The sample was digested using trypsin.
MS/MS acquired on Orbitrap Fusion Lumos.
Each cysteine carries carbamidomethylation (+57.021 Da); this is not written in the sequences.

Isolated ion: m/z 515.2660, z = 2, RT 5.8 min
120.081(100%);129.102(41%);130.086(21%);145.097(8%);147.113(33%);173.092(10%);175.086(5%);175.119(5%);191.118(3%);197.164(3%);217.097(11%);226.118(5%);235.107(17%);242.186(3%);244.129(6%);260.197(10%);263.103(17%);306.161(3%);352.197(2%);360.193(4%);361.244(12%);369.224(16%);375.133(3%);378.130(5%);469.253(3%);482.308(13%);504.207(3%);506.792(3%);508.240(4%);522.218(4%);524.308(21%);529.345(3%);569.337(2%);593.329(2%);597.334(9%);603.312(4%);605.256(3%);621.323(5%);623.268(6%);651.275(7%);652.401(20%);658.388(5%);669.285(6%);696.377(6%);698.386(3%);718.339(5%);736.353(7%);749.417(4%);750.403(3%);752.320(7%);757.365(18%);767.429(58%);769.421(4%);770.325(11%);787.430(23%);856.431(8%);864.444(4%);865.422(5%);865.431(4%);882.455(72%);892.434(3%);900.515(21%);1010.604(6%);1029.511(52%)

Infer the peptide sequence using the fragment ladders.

The precursor has m/z 515.2660 and charge 2+, which gives a neutral mass of 1028.517 Da.

y series, C-terminal end first, starting from the mass of water plus a proton (19.018):
y1 147.113: +128.095 = K
y2 260.197: +113.084 = L/I
y3 361.244: +101.047 = T
y4 524.308: +163.064 = Y
y5 652.401: +128.093 = K
y6 767.429: +115.028 = D
y7 882.455: +115.026 = D
Intact peptide (MH+) less the final y ion: 147.07 = F

The b series goes from the N-terminus, and its starting value is a proton (1.007):
b2 263.103: +262.096 = possibly D + F, or M + M
b3 378.130: +115.027 = D
b5 669.285: +291.155 = possibly K + Y
Step from the last b ion to MH+ less water: 342.23 = a stretch that the mass alone does not identify

Matched peptide: FDDKYTLK. Calculated mass: 1028.518 Da. Note that the steps do not separate L from I.

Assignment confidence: 0.99
Fragment annotation: 120.081 -> imm. F, 129.102 -> y1-H2O, 130.086 -> y1-NH3, 147.113 -> y1, 235.107 -> a2, 244.129 -> internal DK, 260.197 -> y2, 263.103 -> b2, 361.244 -> y3, 378.130 -> b3, 508.240 -> internal DKYT, 522.218 -> internal DDKY, 524.308 -> y4, 651.275 -> b5-H2O, 652.401 -> y5, 669.285 -> b5, 749.417 -> y6-H2O, 750.403 -> y6-NH3, 752.320 -> b6-H2O, 767.429 -> y6, 864.444 -> y7-H2O, 865.431 -> y7-NH3, 882.455 -> y7
Apparently also in the isolation window: KLEEQILR/2 at m/z 514.81, with 175.119 -> y1, 242.186 -> b2, 529.345 -> y4, 658.388 -> y5, 787.430 -> y6, 900.515 -> y7